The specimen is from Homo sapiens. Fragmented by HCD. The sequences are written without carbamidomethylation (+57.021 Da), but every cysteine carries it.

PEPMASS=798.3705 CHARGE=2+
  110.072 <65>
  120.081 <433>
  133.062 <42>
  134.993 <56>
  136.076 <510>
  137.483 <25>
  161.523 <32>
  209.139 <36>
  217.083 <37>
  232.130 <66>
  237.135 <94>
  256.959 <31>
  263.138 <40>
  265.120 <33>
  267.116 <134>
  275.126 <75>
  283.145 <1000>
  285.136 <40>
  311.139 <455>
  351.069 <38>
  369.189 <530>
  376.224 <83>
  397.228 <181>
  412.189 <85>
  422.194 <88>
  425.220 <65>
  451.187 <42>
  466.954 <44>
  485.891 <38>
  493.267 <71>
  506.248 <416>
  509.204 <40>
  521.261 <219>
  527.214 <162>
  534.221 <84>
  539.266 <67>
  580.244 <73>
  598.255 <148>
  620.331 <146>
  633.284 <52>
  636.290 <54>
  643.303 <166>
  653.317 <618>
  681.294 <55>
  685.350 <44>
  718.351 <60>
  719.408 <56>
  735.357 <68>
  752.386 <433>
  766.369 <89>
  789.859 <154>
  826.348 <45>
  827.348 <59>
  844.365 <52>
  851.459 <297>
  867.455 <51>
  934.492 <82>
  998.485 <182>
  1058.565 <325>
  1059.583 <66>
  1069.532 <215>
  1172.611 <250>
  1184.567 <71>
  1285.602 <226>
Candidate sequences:
  FYTDAM(ox)VVFHHVN [99%]
PTMs: oxidation on M6
Formula: C74H102N18O20S
Theoretical neutral mass: 1594.7238 Da
Precursor mass error: +1.6 ppm
Intensity explained: 78%
Species: Homo sapiens
Neutral mass: 1594.726 Da
Order taken from the database: F1-Y2
Peak assignments:
133.06  y1
232.13  y2
369.19  y3
506.25  y4
653.32  y5
752.39  y6
851.46  y7
998.49  y8
1069.53  y9
1184.57  y10
1285.60  y11
643.30  y11++
311.14  b2
412.19  b3
527.21  b4
598.26  b5
844.37  b7
636.29  y5-NH3
735.36  y6-NH3
934.49  y8-CH4SO
509.20  b4-H2O
580.24  b5-H2O
681.29  b6-CH4SO
826.35  b7-H2O
283.15  a2
766.37  parent-CH4SO++
789.86  parent-NH3++
209.14  internal HV-CO
217.08  internal TD
237.14  internal HV
265.12  internal YT
275.13  internal HH
285.14  internal FH
422.19  internal FHH
451.19  internal YTDA
521.26  internal VFHH
110.07  imm. H
120.08  imm. F
136.08  imm. Y